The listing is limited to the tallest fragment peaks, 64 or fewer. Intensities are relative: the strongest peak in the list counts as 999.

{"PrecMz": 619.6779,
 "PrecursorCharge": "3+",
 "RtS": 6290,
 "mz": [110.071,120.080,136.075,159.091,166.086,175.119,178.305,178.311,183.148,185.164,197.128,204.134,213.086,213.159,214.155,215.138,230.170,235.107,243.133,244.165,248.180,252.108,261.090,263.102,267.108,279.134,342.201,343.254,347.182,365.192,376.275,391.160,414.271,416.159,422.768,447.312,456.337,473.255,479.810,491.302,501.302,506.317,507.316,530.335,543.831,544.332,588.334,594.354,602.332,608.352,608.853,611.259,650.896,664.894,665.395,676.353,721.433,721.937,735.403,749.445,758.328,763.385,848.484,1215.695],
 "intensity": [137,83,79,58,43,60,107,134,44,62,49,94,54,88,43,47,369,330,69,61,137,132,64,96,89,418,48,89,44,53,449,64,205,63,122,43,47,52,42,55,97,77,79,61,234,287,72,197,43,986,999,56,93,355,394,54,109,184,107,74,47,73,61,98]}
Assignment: [TMT6plex]-K[TMT6plex]QELEEILHEM (95%)
Molecular formula: C76[13C]8H139N17[15N]2O25S | Matched intensity: 48% | Bond coverage: 5 of 10 | Protein's organism: Mus musculus | Neutral mass: 1856.012 Da | Termini: one end was not made by the enzyme
Peak labels: 416.159 y(3), 422.768 b(3)(2+), 543.831 b(5)(2+), 1215.695 b(6), 608.352 b(6)(2+), 664.894 b(7)(2+), 721.433 b(8)(2+), 261.090 y(2)-H2O, 110.071 immonium H, 230.170 intact tag, 544.332 b(5)(2+) iso1, 608.853 b(6)(2+) iso1, 665.395 b(7)(2+) iso1, 721.937 b(8)(2+) iso1

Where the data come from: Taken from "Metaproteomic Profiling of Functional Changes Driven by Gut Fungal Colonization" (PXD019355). Organism of origin: Mus musculus. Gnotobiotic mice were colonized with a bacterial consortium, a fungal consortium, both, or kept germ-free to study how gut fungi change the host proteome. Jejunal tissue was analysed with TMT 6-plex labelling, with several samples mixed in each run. Experimental condition: material: jejunal tissue. Proteolytic enzyme: trypsin. Acquired on Orbitrap Fusion Lumos with HCD.